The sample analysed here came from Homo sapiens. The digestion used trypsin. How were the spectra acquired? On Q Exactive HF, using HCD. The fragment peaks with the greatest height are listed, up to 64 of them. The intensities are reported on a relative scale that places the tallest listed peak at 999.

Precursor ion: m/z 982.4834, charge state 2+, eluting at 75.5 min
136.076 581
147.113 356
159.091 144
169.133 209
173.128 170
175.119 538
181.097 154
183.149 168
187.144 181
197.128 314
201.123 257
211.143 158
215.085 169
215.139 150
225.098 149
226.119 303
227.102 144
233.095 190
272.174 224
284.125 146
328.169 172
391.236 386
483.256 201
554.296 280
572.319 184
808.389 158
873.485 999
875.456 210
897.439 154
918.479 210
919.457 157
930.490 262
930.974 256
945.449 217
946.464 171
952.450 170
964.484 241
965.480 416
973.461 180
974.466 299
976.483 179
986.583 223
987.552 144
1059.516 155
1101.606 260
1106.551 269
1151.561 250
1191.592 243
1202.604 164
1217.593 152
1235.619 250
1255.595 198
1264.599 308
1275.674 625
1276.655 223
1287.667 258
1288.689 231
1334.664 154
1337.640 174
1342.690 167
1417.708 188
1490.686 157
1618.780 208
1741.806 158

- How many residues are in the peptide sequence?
  The peptide is 16 residues long.

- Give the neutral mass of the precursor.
  By the relation M = (m/z − 1.00728) × 2, M is 1962.952 Da.

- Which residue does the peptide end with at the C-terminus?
  K (lysine).

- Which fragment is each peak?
  - 147.113: y1 +K
- 391.236: y3 +PF
- 873.485: y7
- 986.583: y8 +I
- 1101.606: y9 +D
- 1287.667: y10 +W
- 1618.780: y13 +SDE
- 233.095: b2 +MT
- 215.085: b2-H2O
- 328.169: b3-H2O
- 973.461: p-H2O^2+
- 483.256: PEKQ internal
- 159.091: imm. W

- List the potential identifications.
  MTISDEWDIPEKQPFK (confidence 0.99)

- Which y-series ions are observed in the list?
  y1, y3, y7, y8, y9, y10 and y13.

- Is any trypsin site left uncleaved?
  1, after K12.

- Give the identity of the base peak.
  m/z 873.485 is labelled y7, which refers to the last 7 residues (PEKQPFK), charge 1+.